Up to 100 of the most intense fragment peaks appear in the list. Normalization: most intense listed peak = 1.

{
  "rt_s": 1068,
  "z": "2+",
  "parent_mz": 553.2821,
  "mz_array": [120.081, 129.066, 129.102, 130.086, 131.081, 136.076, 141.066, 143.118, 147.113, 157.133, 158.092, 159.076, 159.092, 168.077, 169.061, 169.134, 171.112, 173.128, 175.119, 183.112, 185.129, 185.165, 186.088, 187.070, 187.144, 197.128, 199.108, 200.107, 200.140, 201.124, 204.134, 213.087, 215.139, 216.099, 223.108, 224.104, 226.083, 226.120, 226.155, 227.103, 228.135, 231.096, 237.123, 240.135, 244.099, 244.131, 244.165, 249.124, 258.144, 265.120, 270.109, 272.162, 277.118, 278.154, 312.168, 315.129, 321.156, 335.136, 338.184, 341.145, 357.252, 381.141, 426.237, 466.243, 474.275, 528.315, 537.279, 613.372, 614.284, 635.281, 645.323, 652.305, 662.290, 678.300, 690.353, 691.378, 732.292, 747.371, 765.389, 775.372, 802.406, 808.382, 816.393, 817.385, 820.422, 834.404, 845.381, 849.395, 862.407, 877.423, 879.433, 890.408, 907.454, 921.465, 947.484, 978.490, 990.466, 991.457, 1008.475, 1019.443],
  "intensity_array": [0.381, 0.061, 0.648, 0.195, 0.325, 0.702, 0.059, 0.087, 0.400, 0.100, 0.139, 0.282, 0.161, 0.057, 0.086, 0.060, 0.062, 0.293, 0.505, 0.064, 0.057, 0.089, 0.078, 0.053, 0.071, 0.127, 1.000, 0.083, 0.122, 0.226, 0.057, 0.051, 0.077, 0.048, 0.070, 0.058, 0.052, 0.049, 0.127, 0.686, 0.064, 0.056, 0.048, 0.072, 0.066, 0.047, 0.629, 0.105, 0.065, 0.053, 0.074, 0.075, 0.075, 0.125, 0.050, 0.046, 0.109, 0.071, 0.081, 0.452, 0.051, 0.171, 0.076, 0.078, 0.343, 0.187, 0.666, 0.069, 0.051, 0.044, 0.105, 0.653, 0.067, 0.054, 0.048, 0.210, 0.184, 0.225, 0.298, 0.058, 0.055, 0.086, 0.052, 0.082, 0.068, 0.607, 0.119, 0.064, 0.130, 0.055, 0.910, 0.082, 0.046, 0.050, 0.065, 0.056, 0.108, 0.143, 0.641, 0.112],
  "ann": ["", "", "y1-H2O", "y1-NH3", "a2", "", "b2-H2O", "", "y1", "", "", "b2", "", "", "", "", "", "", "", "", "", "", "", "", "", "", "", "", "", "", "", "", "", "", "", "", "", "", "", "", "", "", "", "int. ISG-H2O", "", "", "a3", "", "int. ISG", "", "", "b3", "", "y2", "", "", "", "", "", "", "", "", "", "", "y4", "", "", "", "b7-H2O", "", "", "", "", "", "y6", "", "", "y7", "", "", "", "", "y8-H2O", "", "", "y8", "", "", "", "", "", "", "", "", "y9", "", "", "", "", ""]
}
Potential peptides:
1) SAISGSQ[+0.9840]PVMK (0.98)
Theoretical neutral mass: 1104.5485 Da | Mass error: +1.0 ppm | Bonds covered: 7 of 10 | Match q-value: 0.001 | Observed mass: 1104.550 Da | Order not fixed by the main ion series: S1-A2, S6-Q7, P8-V9

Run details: Enzymatic digestion was performed using trypsin. Mass spectrometer Q Exactive HF, fragmentation HCD.